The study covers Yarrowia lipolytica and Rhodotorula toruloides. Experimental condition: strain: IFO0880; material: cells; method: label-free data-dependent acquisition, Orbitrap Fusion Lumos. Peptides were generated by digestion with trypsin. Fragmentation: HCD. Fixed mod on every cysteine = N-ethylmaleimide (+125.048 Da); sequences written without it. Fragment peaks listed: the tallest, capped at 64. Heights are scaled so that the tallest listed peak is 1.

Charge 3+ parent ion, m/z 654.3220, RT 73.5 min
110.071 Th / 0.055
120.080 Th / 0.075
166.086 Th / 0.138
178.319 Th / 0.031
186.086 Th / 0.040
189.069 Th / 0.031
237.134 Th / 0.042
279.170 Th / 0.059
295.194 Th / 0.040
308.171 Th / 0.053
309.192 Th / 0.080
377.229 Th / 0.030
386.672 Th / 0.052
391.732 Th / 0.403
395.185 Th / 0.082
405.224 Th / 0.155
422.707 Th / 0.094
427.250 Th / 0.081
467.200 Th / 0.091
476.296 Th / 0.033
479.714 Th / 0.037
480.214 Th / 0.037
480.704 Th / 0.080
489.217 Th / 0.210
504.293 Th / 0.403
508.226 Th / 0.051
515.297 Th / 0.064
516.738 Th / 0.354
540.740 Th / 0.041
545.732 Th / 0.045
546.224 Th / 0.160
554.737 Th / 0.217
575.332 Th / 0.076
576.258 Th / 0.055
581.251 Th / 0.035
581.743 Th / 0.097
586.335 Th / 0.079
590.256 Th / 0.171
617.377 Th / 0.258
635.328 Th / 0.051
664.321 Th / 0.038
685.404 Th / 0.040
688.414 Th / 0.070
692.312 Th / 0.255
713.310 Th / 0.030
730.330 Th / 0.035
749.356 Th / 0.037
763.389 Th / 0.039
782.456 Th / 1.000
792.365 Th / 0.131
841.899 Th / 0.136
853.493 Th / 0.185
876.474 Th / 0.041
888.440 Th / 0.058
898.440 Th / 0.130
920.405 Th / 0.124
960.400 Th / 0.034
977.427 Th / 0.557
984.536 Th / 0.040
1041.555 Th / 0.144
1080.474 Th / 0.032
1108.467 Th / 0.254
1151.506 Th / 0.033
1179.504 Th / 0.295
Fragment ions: imm(H) 110.071; imm(F) 120.080; y1 166.086; b2 186.086; internal MG 189.069; internal HV 237.134; y2 279.170; internal VAH 308.171; b9-NH3(2+) 386.672; y7(2+) 391.732; b9(2+) 395.185; internal PVAH 405.224; y8(2+) 427.250; b5 467.200; b11-H2O(2+) 480.214; b11-NH3(2+) 480.704; b11(2+) 489.217; internal PVAHV 504.293; y4 515.297; b12-H2O(2+) 545.732; b12-NH3(2+) 546.224; b12(2+) 554.737; b13-H2O(2+) 581.251; b13-NH3(2+) 581.743; y5 586.335; b13(2+) 590.256; internal PVAHVL 617.377; y12(2+) 635.328; a8 664.321; y6 685.404; b8 692.312; y7 782.456; b17(2+) 792.365; b18(2+) 841.899; y8 853.493; y18(2+) 888.440; b19(2+) 898.440; b10 920.405; b11-NH3 960.400; b11 977.427; y9 984.536; y10 1041.555; a12 1080.474; b12 1108.467; a13 1151.506; b13 1179.504
Candidate peptides:
  ANSGHPGAPMGMAPVAHVLF (confidence 99%)
Elemental formula: C87H133N25O23S2 | Theoretical neutral mass: 1959.9448 Da | Precursor mass error: -0.3 ppm | Backbone bonds with an ion: 14 of 19 | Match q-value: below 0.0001 | Neutral mass: 1959.944 Da | Termini: one end was not made by the enzyme